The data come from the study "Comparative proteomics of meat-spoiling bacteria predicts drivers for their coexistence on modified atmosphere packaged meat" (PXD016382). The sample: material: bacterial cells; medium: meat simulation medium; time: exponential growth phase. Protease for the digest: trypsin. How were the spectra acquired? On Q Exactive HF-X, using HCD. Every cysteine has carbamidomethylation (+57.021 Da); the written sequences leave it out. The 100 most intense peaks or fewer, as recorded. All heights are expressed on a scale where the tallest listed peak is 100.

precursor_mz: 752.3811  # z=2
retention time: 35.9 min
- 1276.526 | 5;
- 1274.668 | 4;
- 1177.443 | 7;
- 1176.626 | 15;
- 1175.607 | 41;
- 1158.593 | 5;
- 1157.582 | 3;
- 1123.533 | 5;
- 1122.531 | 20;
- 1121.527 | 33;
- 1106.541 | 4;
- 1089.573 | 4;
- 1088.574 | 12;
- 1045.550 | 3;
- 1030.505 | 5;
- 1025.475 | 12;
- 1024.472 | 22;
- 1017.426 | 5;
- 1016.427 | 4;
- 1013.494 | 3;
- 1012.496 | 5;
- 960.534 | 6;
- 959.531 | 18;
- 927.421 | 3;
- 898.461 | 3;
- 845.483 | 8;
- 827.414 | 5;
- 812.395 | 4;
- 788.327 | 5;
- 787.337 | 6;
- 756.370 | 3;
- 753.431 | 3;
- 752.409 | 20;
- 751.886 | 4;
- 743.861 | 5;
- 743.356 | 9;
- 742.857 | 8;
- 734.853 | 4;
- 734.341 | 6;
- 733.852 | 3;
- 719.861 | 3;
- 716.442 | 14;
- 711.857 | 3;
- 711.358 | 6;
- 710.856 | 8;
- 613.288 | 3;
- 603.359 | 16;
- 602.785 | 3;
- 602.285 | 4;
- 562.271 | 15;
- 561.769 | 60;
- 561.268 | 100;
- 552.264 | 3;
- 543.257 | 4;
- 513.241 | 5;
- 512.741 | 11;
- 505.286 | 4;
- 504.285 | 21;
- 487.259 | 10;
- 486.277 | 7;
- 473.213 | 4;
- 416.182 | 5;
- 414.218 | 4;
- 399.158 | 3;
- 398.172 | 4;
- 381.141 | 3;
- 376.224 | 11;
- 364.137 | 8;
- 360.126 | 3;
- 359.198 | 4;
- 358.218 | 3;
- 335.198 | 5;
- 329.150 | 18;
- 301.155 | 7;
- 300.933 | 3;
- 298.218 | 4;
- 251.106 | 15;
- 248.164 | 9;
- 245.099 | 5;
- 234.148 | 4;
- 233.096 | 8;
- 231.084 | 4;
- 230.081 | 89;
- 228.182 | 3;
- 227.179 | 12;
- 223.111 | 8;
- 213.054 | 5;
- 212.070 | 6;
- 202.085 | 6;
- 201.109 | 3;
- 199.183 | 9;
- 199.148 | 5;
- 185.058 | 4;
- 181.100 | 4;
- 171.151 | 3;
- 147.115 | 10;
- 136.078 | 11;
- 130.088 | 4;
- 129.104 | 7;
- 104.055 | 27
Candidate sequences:
1. DNVSENELVQQTK (confident, 99%)
Formula: C61H102N18O26 | Mass error: +17.5 ppm | Share of listed intensity explained: 36% | Backbone bonds with an ion: 11 of 12 | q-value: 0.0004 | Precursor neutral mass: 1502.748 Da
Explained peaks: y1-18 at 129.10; y1-17 at 130.09; y1 at 147.12; a2 at 202.09; b2-18 at 212.07; b2-17 at 213.05; b2 at 230.08; b2 13C at 231.08; y2 at 248.16; a3 at 301.16; b3 at 329.15; y3-17 at 359.20; y3 at 376.22; b4-18 at 398.17; b4-17 at 399.16; b4 at 416.18; y4-18 at 486.28; y4-17 at 487.26; y4 at 504.29; y4 13C at 505.29; y5 at 603.36; y6 at 716.44; y7 at 845.48; y8 at 959.53; y8 13C at 960.53; y9 at 1088.57; y9 13C at 1089.57; y10 at 1175.61; y11 at 1274.67
Probable co-eluting peptide: YSMPPDAQYDTSK/2 at m/z 751.84, with y2 at 234.15; b2 at 251.11; y3 at 335.20; y5 at 613.29; y7 at 812.40; y8 at 927.42; y9 at 1024.47; y10 at 1121.53